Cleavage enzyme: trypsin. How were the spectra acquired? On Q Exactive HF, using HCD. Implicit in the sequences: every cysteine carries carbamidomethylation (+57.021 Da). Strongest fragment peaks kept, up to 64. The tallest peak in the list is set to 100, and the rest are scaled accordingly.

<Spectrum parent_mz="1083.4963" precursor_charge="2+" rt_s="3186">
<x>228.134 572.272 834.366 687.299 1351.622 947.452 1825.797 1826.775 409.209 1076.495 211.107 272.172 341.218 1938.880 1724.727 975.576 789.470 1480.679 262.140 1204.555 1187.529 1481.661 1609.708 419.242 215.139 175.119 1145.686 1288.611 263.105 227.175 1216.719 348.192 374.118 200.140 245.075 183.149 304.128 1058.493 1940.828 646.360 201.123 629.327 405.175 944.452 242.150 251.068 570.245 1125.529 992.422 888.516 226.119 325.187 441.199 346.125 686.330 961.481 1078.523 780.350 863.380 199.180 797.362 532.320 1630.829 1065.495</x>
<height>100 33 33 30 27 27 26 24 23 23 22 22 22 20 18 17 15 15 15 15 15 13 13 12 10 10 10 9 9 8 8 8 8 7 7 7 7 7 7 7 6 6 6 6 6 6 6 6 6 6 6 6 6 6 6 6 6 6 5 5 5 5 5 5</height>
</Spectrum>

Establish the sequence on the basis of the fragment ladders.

Precursor neutral mass is 2164.978 Da (m/z 1083.4963, charge state 2+).

Take water plus a proton (19.018) as the start and read the y series from the C-terminus:
y2 262.140: +243.122 = perhaps D + K, or R + S (order unknown)
y3 409.209: +147.069 = F
y4 572.272: +163.063 = Y
y5 687.299: +115.027 = D
y6 834.366: +147.067 = F
y7 947.452: +113.086 = L/I
y8 1076.495: +129.043 = E
y9 1204.555: +128.060 = Q
y10 1351.622: +147.067 = F
y12 1609.708: +258.086 = tentatively E + E
y13 1724.727: +115.019 = D
MH+ exceeds the last y ion by 441.26, corresponding to residues not identified by this step

b ions read from the N-terminal end; the starting point is a proton (1.007):
b2 228.134: +227.127 = perhaps A + R, or L/I + N, or Q + V (order unknown)
b3 341.218: +113.084 = L/I
b ion 686.330: +345.112 = residues not identified by this step

Between the cleavages of b 341.218 and y 1724.727, by the precursor mass: 101.05 = T
Between the cleavages of b 686.330 and y 1609.708, by the precursor mass: 129.05 = E
Between the cleavages of b 686.330 and y 1351.622, by the precursor mass: 129.04 = E

Result: <gap 227.127>LTDEEFQELFDYF<gap 243.122>, incomplete where a mass is shown. Each L may be isoleucine.

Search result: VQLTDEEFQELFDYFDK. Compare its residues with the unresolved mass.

VQ accounts for the 227.127 gap (calc. 227.127).
DK accounts for the 243.122 gap (calc. 243.122).
Peptide mass: 2164.984 Da (calculated).

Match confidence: 99%
What each peak is: 200.14 [a2], 211.11 [b2-NH3], 215.14 [LT internal], 228.13 [b2], 242.15 [QL internal], 245.08 [DE internal], 262.14 [y2], 263.11 [FD internal], 341.22 [b3], 346.13 [TDE internal], 374.12 [DEE internal], 405.18 [EFQ internal], 409.21 [y3], 572.27 [y4], 686.33 [b6], 687.30 [y5], 797.36 [b7-H2O], 834.37 [y6], 947.45 [y7], 1058.49 [y8-H2O], 1076.50 [y8], 1187.53 [y9-NH3], 1204.56 [y9], 1351.62 [y10], 1609.71 [y12], 1724.73 [y13], 1825.80 [y14], 1938.88 [y15]